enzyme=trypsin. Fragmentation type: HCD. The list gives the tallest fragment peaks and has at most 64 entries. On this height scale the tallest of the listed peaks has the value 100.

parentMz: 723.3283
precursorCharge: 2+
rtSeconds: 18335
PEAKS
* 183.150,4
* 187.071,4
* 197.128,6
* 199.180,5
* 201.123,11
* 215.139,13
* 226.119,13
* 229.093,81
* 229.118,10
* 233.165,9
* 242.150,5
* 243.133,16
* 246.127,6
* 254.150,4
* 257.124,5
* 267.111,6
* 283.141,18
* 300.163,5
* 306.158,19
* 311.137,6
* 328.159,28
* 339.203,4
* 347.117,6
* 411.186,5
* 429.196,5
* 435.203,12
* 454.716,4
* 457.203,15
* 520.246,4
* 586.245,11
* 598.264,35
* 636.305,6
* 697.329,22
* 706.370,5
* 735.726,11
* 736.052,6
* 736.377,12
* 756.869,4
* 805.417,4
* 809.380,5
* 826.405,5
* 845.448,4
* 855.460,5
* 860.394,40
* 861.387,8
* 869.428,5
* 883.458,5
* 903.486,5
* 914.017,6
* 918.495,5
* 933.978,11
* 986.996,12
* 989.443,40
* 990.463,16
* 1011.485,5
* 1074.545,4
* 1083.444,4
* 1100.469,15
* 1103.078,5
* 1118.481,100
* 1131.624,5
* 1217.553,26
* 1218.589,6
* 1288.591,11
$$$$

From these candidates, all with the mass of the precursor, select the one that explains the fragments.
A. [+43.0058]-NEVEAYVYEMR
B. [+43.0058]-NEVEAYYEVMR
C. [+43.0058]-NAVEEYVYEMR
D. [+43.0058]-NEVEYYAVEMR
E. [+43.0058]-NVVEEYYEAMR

The answer is C. Matched b and y ions stand at 7 for A, 5 for B, 13 for C, 3 for D and 3 for E.

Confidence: firm, 99%
Marked peaks: internal VE-CO (201.12), b2+ (229.09), internal VE (229.12), a3+ (300.16), y2+ (306.16), b3-NH3+ (311.14), b3+ (328.16), internal AVEE (429.20), y3+ (435.20), b4+ (457.20), b5+ (586.25), y4+ (598.26), y5+ (697.33), y6+ (860.39), y7+ (989.44), y8-H2O+ (1100.47), y8+ (1118.48), y9+ (1217.55), y10+ (1288.59)